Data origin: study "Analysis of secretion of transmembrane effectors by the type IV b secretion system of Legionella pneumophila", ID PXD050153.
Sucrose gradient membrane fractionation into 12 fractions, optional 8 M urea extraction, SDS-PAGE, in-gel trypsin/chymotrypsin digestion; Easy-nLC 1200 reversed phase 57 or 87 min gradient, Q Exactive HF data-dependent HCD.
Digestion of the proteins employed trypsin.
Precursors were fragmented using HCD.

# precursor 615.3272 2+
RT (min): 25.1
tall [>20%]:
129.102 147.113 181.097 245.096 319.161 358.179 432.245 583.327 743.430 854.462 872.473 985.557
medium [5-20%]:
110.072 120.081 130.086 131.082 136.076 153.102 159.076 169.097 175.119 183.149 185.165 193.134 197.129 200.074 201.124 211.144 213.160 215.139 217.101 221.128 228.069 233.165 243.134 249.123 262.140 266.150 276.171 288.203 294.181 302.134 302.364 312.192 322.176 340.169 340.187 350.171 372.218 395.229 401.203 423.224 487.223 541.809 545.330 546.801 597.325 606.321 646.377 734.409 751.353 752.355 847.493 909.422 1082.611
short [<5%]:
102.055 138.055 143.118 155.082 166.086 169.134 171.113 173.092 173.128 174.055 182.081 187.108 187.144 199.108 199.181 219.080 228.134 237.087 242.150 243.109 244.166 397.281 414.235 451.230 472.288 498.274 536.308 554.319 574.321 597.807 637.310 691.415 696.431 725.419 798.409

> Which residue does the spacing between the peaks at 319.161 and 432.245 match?
The two peaks differ by 113.084; this matches leucine or isoleucine (L/I), residue mass 113.084.

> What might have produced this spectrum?
M[Oxidation]PIEPTIIGDK (99%)

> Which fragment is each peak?
147.113 → y1
262.140 → y2
319.161 → y3
432.245 → y4
545.330 → y5
646.377 → y6
743.430 → y7
372.218 → y7(2+)
872.473 → y8
985.557 → y9
1082.611 → y10
541.809 → y10(2+)
245.096 → b2
358.179 → b3
487.223 → b4
798.409 → b7
129.102 → y1-H2O
130.086 → y1-NH3
302.134 → y3-NH3
414.235 → y4-H2O
725.419 → y7-H2O
854.462 → y8-H2O
181.097 → b2-CH4SO
294.181 → b3-CH4SO
340.169 → b3-H2O
423.224 → b4-CH4SO
734.409 → b7-CH4SO
847.493 → b8-CH4SO
217.101 → a2
583.327 → precursor-CH4SO(2+)
606.321 → precursor-H2O(2+)
143.118 → int IG-CO
171.113 → int IG
183.149 → int PI-CO
187.144 → int TI-CO
197.129 → int TI-H2O
199.108 → int PT
211.144 → int PI
215.139 → int TI
243.134 → int IE
312.192 → int PTI
322.176 → int PIE-H2O
340.187 → int PIE
597.325 → int PTIIGD
102.055 → imm. E

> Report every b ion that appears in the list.
b2, b3, b4 and b7.

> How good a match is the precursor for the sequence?
The m/z should be 615.3259 in theory, so the error is +2.0 ppm.